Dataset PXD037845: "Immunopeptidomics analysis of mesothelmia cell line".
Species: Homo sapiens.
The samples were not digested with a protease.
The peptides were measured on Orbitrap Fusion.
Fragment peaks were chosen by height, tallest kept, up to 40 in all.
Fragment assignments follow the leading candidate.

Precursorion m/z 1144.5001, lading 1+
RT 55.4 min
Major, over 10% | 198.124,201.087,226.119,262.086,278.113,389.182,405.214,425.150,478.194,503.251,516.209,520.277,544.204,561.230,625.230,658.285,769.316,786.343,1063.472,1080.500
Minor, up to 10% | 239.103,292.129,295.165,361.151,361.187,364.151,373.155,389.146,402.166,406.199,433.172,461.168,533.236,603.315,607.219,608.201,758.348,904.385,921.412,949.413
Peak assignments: 201.087 = b2 | 295.165 = y2 | 364.151 = b3 | 373.155 = int. M(ox)PQ | 389.182 = int. PQY | 405.214 = y3-H2O | 425.150 = int. YNM(ox) | 461.168 = b4-NH3 | 478.194 = b4 | 503.251 = y4-NH3 | 520.277 = y4 | 561.230 = b5-CH4SO | 603.315 = y5-CH4SO | 607.219 = b5-H2O | 608.201 = b5-NH3 | 625.230 = b5 | 658.285 = b6-CH4SO | 786.343 = b7-CH4SO | 1080.500 = parent-CH4SO
Sequence: AEYNM(ox)PQYI
Confidence in the match: high, 99%
Mods: oxidation on M5
Chemical formula: C51H73N11O17S